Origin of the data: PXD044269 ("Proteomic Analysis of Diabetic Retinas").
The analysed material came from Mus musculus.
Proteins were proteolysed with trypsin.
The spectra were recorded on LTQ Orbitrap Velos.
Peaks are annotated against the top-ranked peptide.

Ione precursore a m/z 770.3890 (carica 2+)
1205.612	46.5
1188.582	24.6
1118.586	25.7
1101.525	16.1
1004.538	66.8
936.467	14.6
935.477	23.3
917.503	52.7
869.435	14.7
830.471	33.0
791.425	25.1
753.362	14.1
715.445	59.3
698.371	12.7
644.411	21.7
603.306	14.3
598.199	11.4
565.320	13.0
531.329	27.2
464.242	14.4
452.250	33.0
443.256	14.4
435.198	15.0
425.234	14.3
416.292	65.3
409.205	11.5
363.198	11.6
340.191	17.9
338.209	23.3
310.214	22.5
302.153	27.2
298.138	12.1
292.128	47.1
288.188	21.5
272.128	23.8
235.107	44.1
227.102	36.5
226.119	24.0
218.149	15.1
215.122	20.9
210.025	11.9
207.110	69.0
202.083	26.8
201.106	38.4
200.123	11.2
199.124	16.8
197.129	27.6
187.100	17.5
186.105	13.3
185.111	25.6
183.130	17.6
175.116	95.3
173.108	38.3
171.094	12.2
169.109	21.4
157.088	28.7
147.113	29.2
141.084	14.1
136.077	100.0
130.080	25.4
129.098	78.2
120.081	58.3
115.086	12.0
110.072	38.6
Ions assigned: {"147.113": "y1", "218.149": "y2", "452.250": "y4", "791.425": "y7", "935.477": "y9", "235.107": "b2", "292.128": "b3", "207.110": "a2", "120.081": "immonium F", "136.077": "immonium Y"}
Best candidate: AYGVDVGSPEISFAK (99%)
PTMs: none; Protein match: FRY like transcription coactivator (Fryl, F8VQ05); Location: 2266-2280; Neutral mass: 1538.763 Da; Order taken from the database: A1-Y2, V4-V6, G7-S8, P9-I11, S12-F13